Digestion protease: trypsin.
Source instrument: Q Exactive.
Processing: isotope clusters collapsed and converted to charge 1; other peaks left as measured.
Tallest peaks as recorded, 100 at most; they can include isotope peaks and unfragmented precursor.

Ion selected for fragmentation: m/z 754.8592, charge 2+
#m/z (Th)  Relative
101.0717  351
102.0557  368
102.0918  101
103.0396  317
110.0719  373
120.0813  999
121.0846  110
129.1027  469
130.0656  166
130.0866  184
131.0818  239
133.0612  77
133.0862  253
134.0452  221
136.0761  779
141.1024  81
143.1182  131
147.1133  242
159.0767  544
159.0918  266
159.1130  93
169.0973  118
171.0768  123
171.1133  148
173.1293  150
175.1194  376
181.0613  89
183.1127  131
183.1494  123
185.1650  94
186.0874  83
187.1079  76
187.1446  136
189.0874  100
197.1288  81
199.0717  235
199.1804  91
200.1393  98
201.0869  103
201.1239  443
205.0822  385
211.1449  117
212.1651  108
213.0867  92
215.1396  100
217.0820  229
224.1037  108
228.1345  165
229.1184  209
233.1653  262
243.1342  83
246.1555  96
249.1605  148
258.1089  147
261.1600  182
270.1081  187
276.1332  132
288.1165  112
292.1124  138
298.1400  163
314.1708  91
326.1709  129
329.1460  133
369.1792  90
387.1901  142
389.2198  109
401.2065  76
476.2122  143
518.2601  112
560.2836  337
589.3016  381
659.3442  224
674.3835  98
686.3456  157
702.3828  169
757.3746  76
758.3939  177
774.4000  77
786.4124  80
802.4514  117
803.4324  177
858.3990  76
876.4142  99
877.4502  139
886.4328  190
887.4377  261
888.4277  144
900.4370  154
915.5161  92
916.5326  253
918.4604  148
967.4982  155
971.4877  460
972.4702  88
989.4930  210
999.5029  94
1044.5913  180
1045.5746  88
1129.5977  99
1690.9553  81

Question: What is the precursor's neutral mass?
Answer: 1507.704 Da, which is the difference m/z − 1.00728 multiplied by 2.

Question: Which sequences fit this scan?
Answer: LFQEAIDTAVESAD
How sure: very high

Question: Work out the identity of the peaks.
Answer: 120.08 is immonium F, 971.49 is b(9)-H2O, 205.08 is y(2), 589.30 is b(5), 102.06 is immonium E, 101.07 is immonium Q, 233.17 is a(2), 134.05 is y(1), 989.49 is b(9), 261.16 is b(2), 702.38 is b(6), 900.44 is b(8)-H2O, 918.46 is b(8), 476.21 is internal FQEA, 387.19 is internal DTAV, 292.11 is y(3), 329.15 is internal QEA, 518.26 is b(4), 121.08 is immonium F+i, 389.22 is b(3), 674.38 is a(6), 314.17 is internal EAI, 972.47 is b(9)-NH3, 401.21 is internal AIDT